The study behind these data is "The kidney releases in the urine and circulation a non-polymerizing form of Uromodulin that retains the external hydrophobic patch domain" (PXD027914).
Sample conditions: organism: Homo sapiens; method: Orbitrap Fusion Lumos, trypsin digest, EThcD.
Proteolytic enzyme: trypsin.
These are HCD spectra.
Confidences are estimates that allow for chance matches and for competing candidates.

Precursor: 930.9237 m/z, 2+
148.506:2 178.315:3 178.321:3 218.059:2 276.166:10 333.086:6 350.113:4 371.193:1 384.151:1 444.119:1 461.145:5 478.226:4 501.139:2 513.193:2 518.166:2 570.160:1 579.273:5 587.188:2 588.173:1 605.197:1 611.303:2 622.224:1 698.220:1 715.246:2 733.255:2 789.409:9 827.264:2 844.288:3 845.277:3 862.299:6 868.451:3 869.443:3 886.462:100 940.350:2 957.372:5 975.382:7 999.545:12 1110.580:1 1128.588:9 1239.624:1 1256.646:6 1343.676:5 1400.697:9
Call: C(+57.02)GDQGSQELPPLTSDTR [0.99]
PTMs: carbamidomethylation on C1
Calculated mass: 1859.8320 Da
Precursor error: +0.5 ppm
Share of listed intensity explained: 91%
Bonds covered: 12 of 16
Neutral mass: 1859.833 Da
Residues the ladder does not order: C1-G2, P11-L12, S14-D15, T16-R17
Peak assignments:
b2	218.059
y2	276.166
b3	333.086
int. QEL	371.193
b4-17	444.119
b4	461.145
y4	478.226
b5-17	501.139
b5	518.166
y5	579.273
b6-18	587.188
b6-17	588.173
b6	605.197
int. PPLTSD	611.303
b7-18	715.246
b7	733.255
y7	789.409
b8-18	844.288
b8-17	845.277
b8	862.299
y8-18	868.451
y8-17	869.443
y8	886.462
b9-18	957.372
b9	975.382
y9	999.545
y10-18	1110.580
y10	1128.588
y11-17	1239.624
y11	1256.646
y12	1343.676
y13	1400.697